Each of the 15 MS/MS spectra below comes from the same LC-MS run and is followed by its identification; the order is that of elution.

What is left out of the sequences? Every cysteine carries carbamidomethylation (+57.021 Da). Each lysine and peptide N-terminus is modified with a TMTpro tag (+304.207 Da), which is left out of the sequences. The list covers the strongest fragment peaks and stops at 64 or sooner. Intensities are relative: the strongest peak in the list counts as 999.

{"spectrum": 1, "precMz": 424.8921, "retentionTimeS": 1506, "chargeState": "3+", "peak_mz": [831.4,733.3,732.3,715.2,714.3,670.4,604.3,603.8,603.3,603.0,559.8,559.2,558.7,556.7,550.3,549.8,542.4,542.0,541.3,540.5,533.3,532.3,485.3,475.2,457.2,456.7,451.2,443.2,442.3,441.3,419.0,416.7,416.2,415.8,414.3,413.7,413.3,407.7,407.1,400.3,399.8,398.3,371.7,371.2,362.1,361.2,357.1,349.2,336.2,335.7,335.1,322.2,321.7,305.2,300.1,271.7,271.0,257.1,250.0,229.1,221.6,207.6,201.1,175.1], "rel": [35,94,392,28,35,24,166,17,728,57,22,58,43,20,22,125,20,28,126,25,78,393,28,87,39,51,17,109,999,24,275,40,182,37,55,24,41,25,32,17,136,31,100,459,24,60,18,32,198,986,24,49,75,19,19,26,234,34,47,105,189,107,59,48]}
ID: HVEAGNGER
Reliability: 0.99
Calculated mass: 1271.6543 Da
Taxon: Streptomyces formicae
Observed mass: 1271.654 Da
Peak annotations: 175.1 is y1; 221.6 is b1^2+; 229.1 is y4-H2O^2+; 271.0 is b2^2+; 335.7 is b3^2+; 361.2 is y3; 371.2 is b4^2+; 399.8 is b5^2+; 414.3 is a1; 416.2 is y8^2+; 419.0 is p-H2O^3+; 442.3 is b1; 443.2 is b1 isotope; 456.7 is b6^2+; 475.2 is y4; 485.3 is b7^2+; 532.3 is y5; 533.3 is y5 isotope; 541.3 is b2; 549.8 is b8^2+; 603.3 is y6; 670.4 is b3; 714.3 is y7-H2O; 732.3 is y7; 733.3 is y7 isotope; 831.4 is y8

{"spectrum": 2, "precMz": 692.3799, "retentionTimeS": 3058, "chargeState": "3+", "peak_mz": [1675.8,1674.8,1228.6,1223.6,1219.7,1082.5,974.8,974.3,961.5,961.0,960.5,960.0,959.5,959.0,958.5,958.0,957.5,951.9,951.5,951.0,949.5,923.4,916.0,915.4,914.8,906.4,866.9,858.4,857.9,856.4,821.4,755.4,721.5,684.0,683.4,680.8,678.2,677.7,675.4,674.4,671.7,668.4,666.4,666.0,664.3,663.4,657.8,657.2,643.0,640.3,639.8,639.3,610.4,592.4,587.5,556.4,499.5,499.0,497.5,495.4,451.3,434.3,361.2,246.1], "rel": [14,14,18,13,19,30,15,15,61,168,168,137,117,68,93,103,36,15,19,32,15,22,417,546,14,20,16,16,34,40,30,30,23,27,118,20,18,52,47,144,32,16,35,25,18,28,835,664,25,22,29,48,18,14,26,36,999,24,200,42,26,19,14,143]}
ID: ESAYTPEVTKDAR
Reliability: 0.90
Calculated mass: 2074.1192 Da
Taxon: Streptomyces formicae
Observed mass: 2074.118 Da
Peak annotations: 246.1 is y2; 434.3 is b1; 495.4 is y10^3+; 497.5 is y6^2+; 755.4 is b4; 821.4 is y12^2+; 856.4 is b5; 857.9 is b10^2+; 915.4 is b11^2+; 951.0 is b12^2+; 1082.5 is b7; 1219.7 is y8

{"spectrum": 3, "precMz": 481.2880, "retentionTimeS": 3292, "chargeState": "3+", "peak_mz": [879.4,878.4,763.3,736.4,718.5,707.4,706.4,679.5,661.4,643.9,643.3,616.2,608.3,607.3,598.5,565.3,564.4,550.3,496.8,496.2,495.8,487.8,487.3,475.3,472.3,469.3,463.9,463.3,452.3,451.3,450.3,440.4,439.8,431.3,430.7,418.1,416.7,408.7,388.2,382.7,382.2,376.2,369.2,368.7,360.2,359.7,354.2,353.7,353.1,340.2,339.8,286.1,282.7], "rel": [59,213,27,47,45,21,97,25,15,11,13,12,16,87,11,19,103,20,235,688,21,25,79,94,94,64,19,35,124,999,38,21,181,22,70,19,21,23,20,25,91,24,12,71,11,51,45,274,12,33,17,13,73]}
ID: ASSGVGDLK
Reliability: 0.99
Calculated mass: 1440.8433 Da
Taxon: Streptomyces formicae
Observed mass: 1440.842 Da
Peak annotations: 282.7 is y2^2+; 340.2 is y3^2+; 353.7 is b5^2+; 368.7 is y4^2+; 376.2 is b1; 382.2 is b6^2+; 430.7 is b7-H2O^2+; 439.8 is b7^2+; 451.3 is y1; 452.3 is y1 isotope; 463.3 is b2; 475.3 is p-H2O^3+; 487.3 is b8-H2O^2+; 496.2 is b8^2+; 550.3 is b3; 564.4 is y2; 565.3 is y2 isotope; 607.3 is b4; 608.3 is b4 isotope; 679.5 is y3; 706.4 is b5; 707.4 is b5 isotope; 718.5 is y4-H2O; 736.4 is y4; 763.3 is b6; 878.4 is b7; 879.4 is b7 isotope

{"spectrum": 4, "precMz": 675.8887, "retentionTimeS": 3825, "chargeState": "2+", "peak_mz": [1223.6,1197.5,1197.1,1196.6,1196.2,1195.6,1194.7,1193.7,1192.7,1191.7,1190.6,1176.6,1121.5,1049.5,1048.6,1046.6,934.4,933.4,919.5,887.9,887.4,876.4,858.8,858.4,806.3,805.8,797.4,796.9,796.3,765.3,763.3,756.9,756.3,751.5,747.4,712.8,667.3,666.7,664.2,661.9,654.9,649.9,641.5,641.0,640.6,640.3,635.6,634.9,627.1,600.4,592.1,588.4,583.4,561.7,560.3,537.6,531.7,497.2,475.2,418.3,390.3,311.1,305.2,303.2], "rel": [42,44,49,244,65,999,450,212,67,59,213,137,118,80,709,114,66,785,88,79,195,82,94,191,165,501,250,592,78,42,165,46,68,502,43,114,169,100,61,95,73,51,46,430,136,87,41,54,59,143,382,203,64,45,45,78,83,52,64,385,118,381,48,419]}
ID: IGLYPAEQR
Reliability: 0.99
Calculated mass: 1349.7628 Da
Taxon: Streptomyces formicae
Observed mass: 1349.763 Da
Peak annotations: 303.2 is y2; 390.3 is a1; 418.3 is b1; 475.2 is b2; 588.4 is b3; 600.4 is y5; 666.7 is p-H2O^2+; 751.5 is b4; 763.3 is y6; 858.4 is y7-H2O; 876.4 is y7; 919.5 is b6; 933.4 is y8; 934.4 is y8 isotope; 1048.6 is b7; 1049.5 is b7 isotope; 1176.6 is b8

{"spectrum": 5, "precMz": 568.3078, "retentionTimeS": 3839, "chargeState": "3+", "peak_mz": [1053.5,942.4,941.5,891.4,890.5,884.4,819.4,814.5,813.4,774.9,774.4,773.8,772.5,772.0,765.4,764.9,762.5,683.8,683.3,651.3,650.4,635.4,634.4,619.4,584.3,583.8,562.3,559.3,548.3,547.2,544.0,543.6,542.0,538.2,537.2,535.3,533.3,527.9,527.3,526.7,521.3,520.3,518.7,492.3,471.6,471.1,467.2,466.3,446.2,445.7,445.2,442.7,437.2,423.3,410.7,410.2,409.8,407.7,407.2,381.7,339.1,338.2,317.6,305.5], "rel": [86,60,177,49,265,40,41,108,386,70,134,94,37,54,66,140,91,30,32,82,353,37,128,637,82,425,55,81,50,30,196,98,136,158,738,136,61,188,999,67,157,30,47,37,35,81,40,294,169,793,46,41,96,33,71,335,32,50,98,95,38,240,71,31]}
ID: SEIQGAYLAQYR
Reliability: 0.99
Calculated mass: 1701.9011 Da
Taxon: Streptomyces formicae
Observed mass: 1701.902 Da
Peak annotations: 338.2 is y2; 407.2 is y6^2+; 410.2 is b5^2+; 442.7 is y7^2+; 445.7 is b6^2+; 466.3 is y3; 467.2 is y3 isotope; 471.1 is y8^2+; 520.3 is y4-NH3; 521.3 is b2; 527.3 is b7^2+; 535.3 is y9^2+; 537.2 is y4; 538.2 is y4 isotope; 583.8 is b8^2+; 619.4 is b9^2+; 634.4 is b3; 635.4 is b3 isotope; 650.4 is y5; 651.3 is y5 isotope; 762.5 is b4; 764.9 is b11^2+; 813.4 is y6; 814.5 is y6 isotope; 819.4 is b5; 884.4 is y7; 890.5 is b6; 891.4 is b6 isotope; 941.5 is y8; 942.4 is y8 isotope; 1053.5 is b7

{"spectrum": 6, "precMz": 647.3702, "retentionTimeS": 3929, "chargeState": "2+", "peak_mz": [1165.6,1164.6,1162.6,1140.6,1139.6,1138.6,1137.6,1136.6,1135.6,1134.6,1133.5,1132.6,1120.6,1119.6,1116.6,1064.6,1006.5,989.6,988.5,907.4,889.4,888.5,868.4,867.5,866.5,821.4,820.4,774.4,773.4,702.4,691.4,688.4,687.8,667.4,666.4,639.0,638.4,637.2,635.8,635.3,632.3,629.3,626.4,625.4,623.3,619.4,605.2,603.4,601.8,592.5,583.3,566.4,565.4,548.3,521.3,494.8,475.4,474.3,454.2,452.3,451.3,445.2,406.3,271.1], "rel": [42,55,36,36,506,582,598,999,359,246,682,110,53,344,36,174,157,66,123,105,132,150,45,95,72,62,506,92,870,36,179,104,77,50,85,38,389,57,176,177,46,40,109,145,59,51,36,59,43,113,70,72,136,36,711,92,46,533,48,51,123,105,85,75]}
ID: TDAVESVLR
Reliability: 0.99
Calculated mass: 1292.7261 Da
Taxon: Streptomyces formicae
Observed mass: 1292.726 Da
Peak annotations: 271.1 is y2-NH3; 406.3 is b1; 445.2 is y8^2+; 474.3 is y4; 475.4 is y4 isotope; 521.3 is b2; 592.5 is b3; 603.4 is y5; 638.4 is p-H2O^2+; 691.4 is b4; 702.4 is y6; 773.4 is y7; 774.4 is y7 isotope; 820.4 is b5; 821.4 is b5 isotope; 888.5 is y8; 907.4 is b6; 988.5 is b7-H2O; 989.6 is b7-H2O isotope; 1006.5 is b7; 1119.6 is b8; 1120.6 is b8 isotope

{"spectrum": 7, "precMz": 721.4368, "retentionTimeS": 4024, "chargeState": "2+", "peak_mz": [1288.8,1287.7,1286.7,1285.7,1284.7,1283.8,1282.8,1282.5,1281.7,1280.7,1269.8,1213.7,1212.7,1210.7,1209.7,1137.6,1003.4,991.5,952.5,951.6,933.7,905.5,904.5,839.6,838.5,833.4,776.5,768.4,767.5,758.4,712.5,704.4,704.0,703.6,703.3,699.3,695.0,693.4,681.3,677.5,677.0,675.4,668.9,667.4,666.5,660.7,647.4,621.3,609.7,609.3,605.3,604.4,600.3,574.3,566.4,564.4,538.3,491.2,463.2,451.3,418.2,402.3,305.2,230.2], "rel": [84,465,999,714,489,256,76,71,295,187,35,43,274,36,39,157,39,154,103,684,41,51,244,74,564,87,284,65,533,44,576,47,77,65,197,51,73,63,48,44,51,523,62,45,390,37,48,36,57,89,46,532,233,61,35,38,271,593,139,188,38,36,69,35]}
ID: WLATGASK
Reliability: 0.99
Calculated mass: 1440.8586 Da
Taxon: Streptomyces formicae
Observed mass: 1440.859 Da
Peak annotations: 451.3 is y1; 463.2 is a1; 491.2 is b1; 538.3 is y2; 604.4 is b2; 605.3 is b2 isotope; 609.3 is y3; 647.4 is a3; 666.5 is y4; 667.4 is y4 isotope; 675.4 is b3; 712.5 is p-H2O^2+; 758.4 is b4-H2O; 767.5 is y5; 768.4 is y5 isotope; 776.5 is b4; 833.4 is b5; 838.5 is y6; 839.6 is y6 isotope; 904.5 is b6; 905.5 is b6 isotope; 933.7 is y7-H2O; 951.6 is y7; 952.5 is y7 isotope; 991.5 is b7

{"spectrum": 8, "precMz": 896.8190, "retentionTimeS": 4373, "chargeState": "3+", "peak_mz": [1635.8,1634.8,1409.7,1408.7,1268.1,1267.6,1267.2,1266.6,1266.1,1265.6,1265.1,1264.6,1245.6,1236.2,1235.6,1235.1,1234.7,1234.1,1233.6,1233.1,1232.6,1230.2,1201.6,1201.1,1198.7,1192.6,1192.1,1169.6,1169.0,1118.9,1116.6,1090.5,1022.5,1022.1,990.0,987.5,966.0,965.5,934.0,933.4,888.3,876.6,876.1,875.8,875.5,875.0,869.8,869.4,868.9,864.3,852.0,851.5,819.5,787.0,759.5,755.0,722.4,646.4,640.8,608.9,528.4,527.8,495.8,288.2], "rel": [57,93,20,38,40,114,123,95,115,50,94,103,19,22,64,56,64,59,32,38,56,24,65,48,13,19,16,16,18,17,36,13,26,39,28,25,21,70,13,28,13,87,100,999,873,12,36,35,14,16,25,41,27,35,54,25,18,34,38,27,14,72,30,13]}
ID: GM(+15.99)LKPEYEEVELGTAEIR
Reliability: 0.90
Calculated mass: 2687.4337 Da
Taxon: Streptomyces formicae
Observed mass: 2687.435 Da
Peak annotations: 288.2 is y2; 527.8 is b4^2+; 646.4 is y6; 759.5 is y7; 787.0 is b8^2+; 851.5 is b9^2+; 965.5 is b11^2+; 987.5 is y9; 1022.1 is b12^2+; 1116.6 is y10; 1201.1 is b16^2+; 1245.6 is y11; 1408.7 is y12; 1409.7 is y12 isotope; 1634.8 is y14; 1635.8 is y14 isotope

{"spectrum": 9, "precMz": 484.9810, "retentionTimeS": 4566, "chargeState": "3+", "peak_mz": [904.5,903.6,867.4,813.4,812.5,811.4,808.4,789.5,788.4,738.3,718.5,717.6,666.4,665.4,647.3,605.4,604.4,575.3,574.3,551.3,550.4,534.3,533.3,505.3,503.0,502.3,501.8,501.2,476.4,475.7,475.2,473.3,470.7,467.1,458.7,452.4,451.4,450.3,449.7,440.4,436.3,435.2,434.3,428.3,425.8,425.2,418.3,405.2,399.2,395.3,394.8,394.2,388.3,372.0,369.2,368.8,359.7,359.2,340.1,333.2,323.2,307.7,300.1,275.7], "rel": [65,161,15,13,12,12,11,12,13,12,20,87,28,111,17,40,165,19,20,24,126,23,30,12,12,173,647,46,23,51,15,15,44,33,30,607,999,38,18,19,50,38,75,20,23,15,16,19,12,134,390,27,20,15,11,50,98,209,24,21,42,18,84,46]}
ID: SLVLADVK
Reliability: 0.99
Calculated mass: 1451.9209 Da
Taxon: Streptomyces formicae
Observed mass: 1451.921 Da
Peak annotations: 275.7 is y2^2+; 333.2 is y3^2+; 359.2 is b4^2+; 368.8 is y4^2+; 394.8 is b5^2+; 434.3 is y1-NH3; 451.4 is y1; 501.8 is b7^2+; 533.3 is y2-NH3; 550.4 is y2; 551.3 is y2 isotope; 604.4 is b3; 605.4 is b3 isotope; 665.4 is y3; 666.4 is y3 isotope; 717.6 is b4; 903.6 is b6; 904.5 is b6 isotope

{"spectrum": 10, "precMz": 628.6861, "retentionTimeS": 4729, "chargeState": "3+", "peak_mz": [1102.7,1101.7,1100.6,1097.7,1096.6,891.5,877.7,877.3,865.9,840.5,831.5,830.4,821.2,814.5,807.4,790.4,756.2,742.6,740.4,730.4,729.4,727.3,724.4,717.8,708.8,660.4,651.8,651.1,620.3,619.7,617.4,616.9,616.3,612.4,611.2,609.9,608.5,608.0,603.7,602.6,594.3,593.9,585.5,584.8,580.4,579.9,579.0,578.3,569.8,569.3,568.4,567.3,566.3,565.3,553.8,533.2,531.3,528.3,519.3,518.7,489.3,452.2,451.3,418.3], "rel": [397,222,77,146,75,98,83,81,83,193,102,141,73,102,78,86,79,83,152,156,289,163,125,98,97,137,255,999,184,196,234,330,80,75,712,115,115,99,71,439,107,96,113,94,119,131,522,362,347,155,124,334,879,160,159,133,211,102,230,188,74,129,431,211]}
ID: LFPQTYTYDK
Reliability: 0.99
Calculated mass: 1883.0326 Da
Taxon: Streptomyces formicae
Observed mass: 1883.036 Da
Peak annotations: 418.3 is b1; 451.3 is y1; 452.2 is y1 isotope; 565.3 is b2; 566.3 is y2; 567.3 is y2 isotope; 578.3 is b7^2+; 729.4 is y3; 730.4 is y3 isotope; 790.4 is b4; 830.4 is y4; 891.5 is b5

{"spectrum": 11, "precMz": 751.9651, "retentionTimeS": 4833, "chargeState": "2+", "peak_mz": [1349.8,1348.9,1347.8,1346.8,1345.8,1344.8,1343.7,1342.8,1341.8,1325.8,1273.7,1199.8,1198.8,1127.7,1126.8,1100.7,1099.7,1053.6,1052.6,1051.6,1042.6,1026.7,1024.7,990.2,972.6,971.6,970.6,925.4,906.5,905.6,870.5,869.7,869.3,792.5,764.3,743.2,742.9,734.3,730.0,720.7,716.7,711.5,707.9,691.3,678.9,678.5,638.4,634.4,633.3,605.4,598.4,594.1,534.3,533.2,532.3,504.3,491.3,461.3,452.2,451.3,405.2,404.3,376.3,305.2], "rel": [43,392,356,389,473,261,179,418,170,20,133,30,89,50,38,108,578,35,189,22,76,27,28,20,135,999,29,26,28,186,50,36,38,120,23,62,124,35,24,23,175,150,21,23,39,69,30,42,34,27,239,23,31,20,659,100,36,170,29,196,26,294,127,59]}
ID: VGAPYLFK
Reliability: 0.99
Calculated mass: 1501.9154 Da
Taxon: Streptomyces formicae
Observed mass: 1501.916 Da
Peak annotations: 376.3 is a1; 404.3 is b1; 405.2 is b1 isotope; 451.3 is y1; 452.2 is y1 isotope; 461.3 is b2; 504.3 is a3; 532.3 is b3; 533.2 is b3 isotope; 598.4 is y2; 711.5 is y3; 742.9 is p-H2O^2+; 792.5 is b5; 905.6 is b6; 906.5 is b6 isotope; 971.6 is y5; 972.6 is y5 isotope; 1042.6 is y6; 1052.6 is b7; 1053.6 is b7 isotope; 1099.7 is y7; 1100.7 is y7 isotope

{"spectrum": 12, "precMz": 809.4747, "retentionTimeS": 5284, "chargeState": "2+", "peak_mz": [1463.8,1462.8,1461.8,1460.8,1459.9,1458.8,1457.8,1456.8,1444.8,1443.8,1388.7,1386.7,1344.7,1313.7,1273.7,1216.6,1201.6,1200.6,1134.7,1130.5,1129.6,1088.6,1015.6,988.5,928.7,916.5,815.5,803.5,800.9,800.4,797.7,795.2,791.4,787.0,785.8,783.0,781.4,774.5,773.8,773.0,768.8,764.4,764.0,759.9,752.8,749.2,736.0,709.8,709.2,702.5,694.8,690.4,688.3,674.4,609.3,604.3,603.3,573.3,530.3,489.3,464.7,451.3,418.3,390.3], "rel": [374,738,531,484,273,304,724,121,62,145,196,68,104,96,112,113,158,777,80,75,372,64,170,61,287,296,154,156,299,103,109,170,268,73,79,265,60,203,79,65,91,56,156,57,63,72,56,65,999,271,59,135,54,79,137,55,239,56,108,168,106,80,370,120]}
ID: LANVLLCGAGAVR
Reliability: 0.99
Calculated mass: 1616.9357 Da
Taxon: Streptomyces formicae
Observed mass: 1616.935 Da
Peak annotations: 390.3 is a1; 418.3 is b1; 489.3 is b2; 530.3 is y6; 603.3 is b3; 604.3 is b3 isotope; 674.4 is a4; 690.4 is y7; 702.5 is b4; 797.7 is b5-H2O; 800.4 is p-H2O^2+; 803.5 is y8; 815.5 is b5; 916.5 is y9; 928.7 is b6; 1015.6 is y10; 1088.6 is b7; 1129.6 is y11; 1130.5 is y11 isotope; 1200.6 is y12; 1201.6 is y12 isotope; 1216.6 is b9; 1273.7 is b10; 1344.7 is b11; 1443.8 is b12; 1444.8 is b12 isotope

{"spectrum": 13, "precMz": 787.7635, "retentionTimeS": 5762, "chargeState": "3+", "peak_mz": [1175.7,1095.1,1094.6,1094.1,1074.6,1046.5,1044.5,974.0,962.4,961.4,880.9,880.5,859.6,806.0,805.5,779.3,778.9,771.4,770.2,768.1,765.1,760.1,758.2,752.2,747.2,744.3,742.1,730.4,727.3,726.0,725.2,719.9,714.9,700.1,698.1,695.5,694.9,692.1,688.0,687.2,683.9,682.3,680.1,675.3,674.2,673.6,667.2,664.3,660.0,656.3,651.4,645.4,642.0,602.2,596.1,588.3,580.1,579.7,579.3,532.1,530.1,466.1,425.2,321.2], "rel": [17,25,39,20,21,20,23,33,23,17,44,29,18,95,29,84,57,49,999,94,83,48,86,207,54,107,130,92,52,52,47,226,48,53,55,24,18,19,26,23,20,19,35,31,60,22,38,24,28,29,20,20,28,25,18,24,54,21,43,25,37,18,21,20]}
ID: LGGSGEGVTIIDVEGAWQLR
Reliability: 0.90
Calculated mass: 2360.2661 Da
Taxon: Streptomyces formicae
Observed mass: 2360.269 Da
Peak annotations: 588.3 is b10^2+; 656.3 is y5-NH3; 730.4 is y6; 752.2 is b13^2+; 770.2 is y14-H2O^2+; 779.3 is y14^2+; 805.5 is b6; 880.5 is b16^2+; 1094.1 is b19^2+; 1175.7 is b10

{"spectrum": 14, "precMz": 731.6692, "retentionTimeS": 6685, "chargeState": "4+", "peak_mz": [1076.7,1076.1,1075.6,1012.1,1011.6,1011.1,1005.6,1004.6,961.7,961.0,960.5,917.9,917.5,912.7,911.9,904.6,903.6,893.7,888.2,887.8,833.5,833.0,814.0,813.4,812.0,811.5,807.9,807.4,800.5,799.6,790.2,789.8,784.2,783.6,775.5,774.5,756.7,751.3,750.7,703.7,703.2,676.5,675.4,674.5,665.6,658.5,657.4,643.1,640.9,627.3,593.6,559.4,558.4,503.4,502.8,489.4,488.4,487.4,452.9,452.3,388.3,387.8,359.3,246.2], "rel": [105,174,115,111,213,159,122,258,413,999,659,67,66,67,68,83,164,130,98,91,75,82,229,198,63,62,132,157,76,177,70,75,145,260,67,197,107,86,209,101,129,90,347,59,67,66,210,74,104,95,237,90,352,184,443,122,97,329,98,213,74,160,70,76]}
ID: AIWVETPSNPLLGITDIAAVAQIAR
Reliability: 0.99
Calculated mass: 2922.6503 Da
Taxon: Streptomyces formicae
Observed mass: 2922.648 Da
Peak annotations: 246.2 is y2; 359.3 is y3; 487.4 is y4; 488.4 is y4 isotope; 489.4 is b2; 502.8 is b6^2+; 558.4 is y5; 559.4 is y5 isotope; 657.4 is y6; 658.5 is y6 isotope; 675.4 is b3; 676.5 is b3 isotope; 774.5 is b4; 775.5 is b4 isotope; 799.6 is y8; 800.5 is y8 isotope; 811.5 is y16^2+; 833.0 is b13-H2O^2+; 903.6 is b5; 904.6 is b5 isotope; 961.0 is y19^2+; 1004.6 is b6; 1005.6 is b6 isotope; 1011.6 is y20^2+; 1076.1 is y21^2+

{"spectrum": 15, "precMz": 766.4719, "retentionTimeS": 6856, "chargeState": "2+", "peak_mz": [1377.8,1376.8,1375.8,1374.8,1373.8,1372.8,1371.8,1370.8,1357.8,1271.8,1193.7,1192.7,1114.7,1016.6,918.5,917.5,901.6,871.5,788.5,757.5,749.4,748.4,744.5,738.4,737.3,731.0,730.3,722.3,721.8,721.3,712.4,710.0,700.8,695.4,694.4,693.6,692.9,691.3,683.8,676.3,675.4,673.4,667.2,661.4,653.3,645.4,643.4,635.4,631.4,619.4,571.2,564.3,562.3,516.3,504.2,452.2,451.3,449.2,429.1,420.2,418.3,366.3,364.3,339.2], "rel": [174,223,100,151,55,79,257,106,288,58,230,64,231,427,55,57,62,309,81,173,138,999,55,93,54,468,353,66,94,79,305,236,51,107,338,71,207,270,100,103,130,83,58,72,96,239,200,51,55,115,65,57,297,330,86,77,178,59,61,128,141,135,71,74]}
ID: LGSLLLDLLDR
Reliability: 0.99
Calculated mass: 1530.9306 Da
Taxon: Streptomyces formicae
Observed mass: 1530.929 Da
Peak annotations: 418.3 is b1; 420.2 is y7-H2O^2+; 429.1 is y7^2+; 516.3 is y4; 562.3 is b3; 631.4 is y5; 675.4 is b4; 744.5 is y6; 757.5 is p-H2O^2+; 788.5 is b5; 901.6 is b6; 1016.6 is b7; 1114.7 is y10; 1357.8 is b10

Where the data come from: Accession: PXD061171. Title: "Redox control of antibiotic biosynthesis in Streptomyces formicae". Sample organism: Streptomyces formicae. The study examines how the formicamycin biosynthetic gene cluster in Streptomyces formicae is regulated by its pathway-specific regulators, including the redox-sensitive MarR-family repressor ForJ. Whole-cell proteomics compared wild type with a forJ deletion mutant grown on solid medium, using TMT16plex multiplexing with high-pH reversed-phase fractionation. Conditions of this sample: material: whole-cell biomass; medium: SFM agar; time: 5 days growth. Peptides were generated by digestion with trypsin. The measurements used Orbitrap Eclipse as the mass spectrometer and CID for fragmentation. Fragment masses are of low resolution, good to about 0.5 m/z.